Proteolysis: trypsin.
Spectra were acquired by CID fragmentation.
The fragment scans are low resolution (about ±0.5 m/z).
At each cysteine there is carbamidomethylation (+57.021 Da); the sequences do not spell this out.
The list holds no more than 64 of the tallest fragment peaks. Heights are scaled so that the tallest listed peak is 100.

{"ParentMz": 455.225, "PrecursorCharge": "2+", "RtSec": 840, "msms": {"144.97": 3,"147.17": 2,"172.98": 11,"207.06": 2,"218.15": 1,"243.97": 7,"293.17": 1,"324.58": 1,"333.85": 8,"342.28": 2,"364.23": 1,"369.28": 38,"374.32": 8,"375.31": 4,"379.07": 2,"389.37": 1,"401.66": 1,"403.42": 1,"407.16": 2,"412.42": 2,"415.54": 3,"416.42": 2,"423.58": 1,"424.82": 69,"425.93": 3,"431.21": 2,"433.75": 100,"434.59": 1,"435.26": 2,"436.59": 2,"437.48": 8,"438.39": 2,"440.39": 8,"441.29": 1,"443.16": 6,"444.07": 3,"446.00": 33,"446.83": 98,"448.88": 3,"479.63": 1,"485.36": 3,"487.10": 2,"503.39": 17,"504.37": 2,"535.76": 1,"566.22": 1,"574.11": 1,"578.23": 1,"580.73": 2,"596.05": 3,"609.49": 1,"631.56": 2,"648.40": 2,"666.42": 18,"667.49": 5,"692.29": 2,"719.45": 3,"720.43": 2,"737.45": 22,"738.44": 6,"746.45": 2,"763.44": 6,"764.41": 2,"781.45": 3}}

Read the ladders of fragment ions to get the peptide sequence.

A neutral mass of 908.435 Da follows from the precursor at m/z 455.225 with charge 2+.

y series from the C-terminal end, starting value H2O + H+ (19.018):
y? 374.32: +355.30 = a gap, left open
y? 503.39: +129.07 = E
y? 666.42: +163.03 = Y
y? 737.45: +71.03 = A
Taking the last y ion from MH+ leaves 171.99 = possibly A + T, or D + G (order not shown)

The b-ion series, read from the N-terminus, with a start of 1.007 (one proton):
b? 172.98: +171.97 = possibly A + T, or D + G (order not shown)
b? 407.16: +234.18 = possibly A + Y, or F + S, or H + P, or M(+15.99) + S (order not shown)
b? 763.44: +356.28 = a gap, left open
Subtract the last b ion from the whole peptide (MH+, less water): 127.99 = K/Q

Joining the ladders at b 763.44 and y 374.32: 227.31 = possibly A + R, or K/Q + V, or L/I + N (order not shown)

Combined: <171.97>AYE<227.31>(K/Q). These steps give only the mass of each gap.

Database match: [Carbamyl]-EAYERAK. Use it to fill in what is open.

171.97: [Carbamyl]-E, 172.048 by calculation
227.31: RA, 227.138 by calculation
Peptide mass: 908.435 Da (calculated).

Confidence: strong
Assignments: {"172.98": "b1", "333.85": "y5^2+", "369.28": "y6^2+", "374.32": "y3", "407.16": "b3", "446.00": "precursor-H2O^2+", "485.36": "y4-H2O", "503.39": "y4", "504.37": "y4 isotope", "648.40": "y5-H2O", "666.42": "y5", "667.49": "y5 isotope", "719.45": "y6-H2O", "737.45": "y6", "738.44": "y6 isotope", "746.45": "b6-NH3", "763.44": "b6", "764.41": "b6 isotope"}